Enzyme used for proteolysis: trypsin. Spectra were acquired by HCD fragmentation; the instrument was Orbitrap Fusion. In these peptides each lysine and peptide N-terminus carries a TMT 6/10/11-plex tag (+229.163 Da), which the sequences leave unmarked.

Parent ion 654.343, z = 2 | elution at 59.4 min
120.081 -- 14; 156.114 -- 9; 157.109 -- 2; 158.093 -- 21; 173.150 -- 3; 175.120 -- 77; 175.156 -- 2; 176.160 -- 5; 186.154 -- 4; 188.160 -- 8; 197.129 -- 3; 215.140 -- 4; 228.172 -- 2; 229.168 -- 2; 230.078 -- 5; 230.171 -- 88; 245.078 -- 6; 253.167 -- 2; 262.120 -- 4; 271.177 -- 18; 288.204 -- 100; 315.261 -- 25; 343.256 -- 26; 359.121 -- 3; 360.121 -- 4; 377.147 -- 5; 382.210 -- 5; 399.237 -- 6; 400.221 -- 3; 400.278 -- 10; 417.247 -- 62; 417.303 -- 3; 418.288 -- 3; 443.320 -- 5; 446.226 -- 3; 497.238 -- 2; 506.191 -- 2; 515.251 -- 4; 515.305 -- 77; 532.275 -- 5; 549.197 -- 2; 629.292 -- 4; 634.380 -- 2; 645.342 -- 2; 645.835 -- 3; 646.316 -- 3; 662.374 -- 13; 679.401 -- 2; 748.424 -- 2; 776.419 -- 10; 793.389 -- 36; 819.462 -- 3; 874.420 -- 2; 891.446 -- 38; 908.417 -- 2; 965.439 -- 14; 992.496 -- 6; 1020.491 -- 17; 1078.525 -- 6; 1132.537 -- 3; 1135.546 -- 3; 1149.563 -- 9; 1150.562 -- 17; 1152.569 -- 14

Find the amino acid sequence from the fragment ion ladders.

Precursor (2+) at m/z 654.343: neutral mass 1306.671 Da.

y series, read from the C-terminus, beginning at water plus a proton (19.018):
y1 175.120: +156.102 = R
y2 288.204: +113.084 = L/I
y3 417.247: +129.043 = E
y4 532.275: +115.028 = D
y5 646.316: +114.041 = N
y6 793.389: +147.073 = F
y7 908.417: +115.028 = D
y8 965.439: +57.022 = G
Last y ion to whole peptide (MH+): 342.24 = L/I with the terminal +229.16

b series from the N-terminal end, starting value H+ (1.007):
b1 343.256: +342.249 = L/I with the terminal +229.16
b2 400.278: +57.022 = G
b3 515.305: +115.027 = D
b4 662.374: +147.069 = F
b5 776.419: +114.045 = N
b6 891.446: +115.027 = D
b7 1020.491: +129.045 = E
From: last b ion; to: whole peptide (MH+ - H2O); difference: 269.18 = a gap that may be L/I + R (this step gives no order)

Peptide: LGDFNDELR | calculated mass: 1306.672 Da. These steps cannot tell L from I.

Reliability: confident, 99%
Ion assignments:
288.204 → y2
230.171 → intact tag
515.305 → b3
175.120 → y1
417.247 → y3
891.446 → b6
793.389 → y6
343.256 → b1
315.261 → a1
158.093 → y1-NH3
271.177 → y2-NH3
1020.491 → b7
965.439 → y8
120.081 → imm. F
662.374 → b4
400.278 → b2
776.419 → b5
399.237 → y3-H2O
992.496 → a7
245.078 → internal DE
230.078 → internal ND
532.275 → y4
377.147 → internal DFN
262.120 → internal FN
515.251 → y4-NH3
629.292 → y5-NH3
359.121 → internal NDE
645.835 → prec-NH3^2
400.221 → y3-NH3
646.316 → y5
157.109 → y1-H2O
748.424 → a5
908.417 → y7
634.380 → a4
506.191 → internal FNDE
645.342 → prec-H2O^2
874.420 → b6-NH3